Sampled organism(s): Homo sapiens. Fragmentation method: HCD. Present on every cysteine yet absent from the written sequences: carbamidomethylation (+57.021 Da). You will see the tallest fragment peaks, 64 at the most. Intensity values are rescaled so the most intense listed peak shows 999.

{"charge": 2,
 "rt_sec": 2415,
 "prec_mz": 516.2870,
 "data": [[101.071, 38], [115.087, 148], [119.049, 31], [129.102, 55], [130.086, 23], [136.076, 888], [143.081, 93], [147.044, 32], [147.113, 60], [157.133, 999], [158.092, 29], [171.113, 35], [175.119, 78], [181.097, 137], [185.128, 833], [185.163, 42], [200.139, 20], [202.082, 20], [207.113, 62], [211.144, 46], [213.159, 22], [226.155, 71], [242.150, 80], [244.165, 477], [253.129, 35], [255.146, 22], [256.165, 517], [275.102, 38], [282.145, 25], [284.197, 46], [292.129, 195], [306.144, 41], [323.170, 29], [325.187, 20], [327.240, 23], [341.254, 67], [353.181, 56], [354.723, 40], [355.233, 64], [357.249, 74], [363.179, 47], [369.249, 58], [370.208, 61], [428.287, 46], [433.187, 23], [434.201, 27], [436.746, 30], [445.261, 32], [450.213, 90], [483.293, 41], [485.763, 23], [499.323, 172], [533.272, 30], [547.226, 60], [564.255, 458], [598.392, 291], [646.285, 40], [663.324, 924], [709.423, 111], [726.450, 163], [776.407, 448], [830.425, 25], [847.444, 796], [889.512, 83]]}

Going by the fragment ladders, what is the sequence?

Precursor m/z 516.2870 at 2+ works out to 1030.559 Da neutral mass.

Beginning at water plus a proton (19.018), read the y ions from the C-terminus:
y1 175.119: +156.101 = R
y3 363.179: +188.060 = a gap that could be G + M, or S + T
y4 450.213: +87.034 = S
y5 564.255: +114.042 = N
y6 663.324: +99.069 = V
y7 776.407: +113.083 = L/I
y8 847.444: +71.037 = A
Gap from the last y ion to MH+: 184.12 = a gap that could be A + L/I

From a start of one proton (1.007), the b ions read from the N-terminal end:
b2 185.128: +184.121 = a gap that could be A + L/I
b3 256.165: +71.037 = A
b4 369.249: +113.084 = L/I

So far the sequence reads [184.121 Da]ALVNS[188.060 Da]R, with masses in place of the unread parts. Read L as L or I.

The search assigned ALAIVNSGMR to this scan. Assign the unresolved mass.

The gap of 184.121 is AL, calculated 184.121.
The gap of 188.060 is GM, calculated 188.062.
The whole peptide comes to 1030.559 Da, against 1030.559 measured.

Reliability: very high
Fragment annotation:
| m/z | ion |
|---|---|
| 157.133 | a2 |
| 663.324 | y6 |
| 185.128 | b2 |
| 847.444 | y8 |
| 256.165 | b3 |
| 564.255 | y5 |
| 776.407 | y7 |
| 450.213 | y4 |
| 175.119 | y1 |
| 341.254 | a4 |
| 547.226 | y5-17 |
| 369.249 | b4 |
| 363.179 | y3 |
| 284.197 | int. AIV |
| 185.163 | int. IV-28 |
| 158.092 | y1-17 |
| 830.425 | y8-17 |
| 433.187 | y4-17 |
| 213.159 | int. IV |
| 202.082 | int. NS |